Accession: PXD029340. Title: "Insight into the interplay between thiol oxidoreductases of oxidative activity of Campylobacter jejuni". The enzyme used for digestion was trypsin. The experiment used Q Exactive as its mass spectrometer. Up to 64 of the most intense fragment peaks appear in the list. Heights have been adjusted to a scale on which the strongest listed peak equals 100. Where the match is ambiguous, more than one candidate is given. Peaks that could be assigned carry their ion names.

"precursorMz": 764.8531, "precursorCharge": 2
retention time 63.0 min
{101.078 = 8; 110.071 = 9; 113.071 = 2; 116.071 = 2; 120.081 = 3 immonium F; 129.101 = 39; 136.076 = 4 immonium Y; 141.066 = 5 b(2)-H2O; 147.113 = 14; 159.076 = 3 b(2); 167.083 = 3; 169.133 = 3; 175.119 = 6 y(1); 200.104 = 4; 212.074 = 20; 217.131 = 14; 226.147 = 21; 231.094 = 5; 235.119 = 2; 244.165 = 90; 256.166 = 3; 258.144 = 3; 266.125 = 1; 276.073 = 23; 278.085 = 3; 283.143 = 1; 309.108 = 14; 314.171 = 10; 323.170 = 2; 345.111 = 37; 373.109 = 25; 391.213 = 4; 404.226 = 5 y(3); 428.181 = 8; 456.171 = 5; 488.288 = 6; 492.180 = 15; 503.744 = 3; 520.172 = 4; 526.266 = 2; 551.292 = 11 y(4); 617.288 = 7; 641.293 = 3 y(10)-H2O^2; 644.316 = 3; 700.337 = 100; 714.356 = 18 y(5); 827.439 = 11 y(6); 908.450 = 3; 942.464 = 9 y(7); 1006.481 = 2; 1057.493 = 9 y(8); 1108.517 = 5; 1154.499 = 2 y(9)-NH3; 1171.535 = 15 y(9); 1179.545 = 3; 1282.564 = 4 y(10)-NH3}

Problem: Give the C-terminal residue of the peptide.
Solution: Arginine (R).

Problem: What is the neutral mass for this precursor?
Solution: From (m/z − 1.00728) × 2 we get 1527.692 Da.

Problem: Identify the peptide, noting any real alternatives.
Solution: GTAQNDDIYFQTR, probability 99%